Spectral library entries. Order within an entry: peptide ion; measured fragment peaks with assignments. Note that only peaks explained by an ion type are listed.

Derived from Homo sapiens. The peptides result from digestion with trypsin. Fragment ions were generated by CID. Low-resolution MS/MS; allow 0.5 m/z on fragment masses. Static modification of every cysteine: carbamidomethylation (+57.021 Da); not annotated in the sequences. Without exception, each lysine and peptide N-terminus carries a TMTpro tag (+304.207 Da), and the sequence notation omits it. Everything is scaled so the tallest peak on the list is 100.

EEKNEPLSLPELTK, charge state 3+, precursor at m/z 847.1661
451.41 11 y1+
552.50 12 y2+
620.11 38 b5++
665.60 8 y3+
725.19 28 b7++
759.58 28 b8-H2O++
768.71 38 b8++
794.71 12 y4+
825.37 99 b9++
891.74 100 y5+
892.73 35 y5+ M+1
995.82 8 b3+
1004.81 9 y6+
1045.45 12 b13++
1091.90 8 y7+
1238.96 6 b5+
1302.06 10 y9+
Match probability: 0.99